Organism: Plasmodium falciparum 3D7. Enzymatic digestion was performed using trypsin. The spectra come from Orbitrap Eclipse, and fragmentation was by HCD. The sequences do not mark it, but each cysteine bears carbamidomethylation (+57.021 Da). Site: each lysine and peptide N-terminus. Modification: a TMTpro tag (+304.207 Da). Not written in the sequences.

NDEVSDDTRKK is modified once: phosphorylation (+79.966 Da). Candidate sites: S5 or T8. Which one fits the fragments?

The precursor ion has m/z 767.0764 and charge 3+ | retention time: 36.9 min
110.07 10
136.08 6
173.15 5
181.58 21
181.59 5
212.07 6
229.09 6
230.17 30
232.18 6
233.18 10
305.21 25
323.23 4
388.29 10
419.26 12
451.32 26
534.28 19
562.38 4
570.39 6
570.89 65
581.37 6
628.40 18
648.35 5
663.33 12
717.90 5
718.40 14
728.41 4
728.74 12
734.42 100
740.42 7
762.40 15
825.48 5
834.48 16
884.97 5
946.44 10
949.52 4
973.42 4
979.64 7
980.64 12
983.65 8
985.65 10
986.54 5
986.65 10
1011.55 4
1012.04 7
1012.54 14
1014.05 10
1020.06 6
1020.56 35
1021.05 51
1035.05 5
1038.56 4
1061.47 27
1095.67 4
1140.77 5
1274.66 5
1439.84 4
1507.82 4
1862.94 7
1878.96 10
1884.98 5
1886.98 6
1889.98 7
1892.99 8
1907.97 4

Modification site S5, peptide NDEVS(ph)DDTRKK. Agreement with y4^2+ at 570.89, y5^2+ at 628.40 and y4 at 1140.77 is found for S5 but not for T8.

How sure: near certain, 99%
Fragment annotation: intact tag at 305.21, b1 at 419.26, y1 at 451.32, b2 at 534.28, y4-NH3^2+ at 562.38, y4^2+ at 570.89, y5^2+ at 628.40, b3 at 663.33, precursor-H3PO4^3+ at 734.42, b4 at 762.40, y9-H3PO4^2+ at 834.48, b6-H3PO4 at 946.44, b7-H3PO4 at 1061.47, y4 at 1140.77, y7-H3PO4 at 1439.84, y10-H2O at 1862.94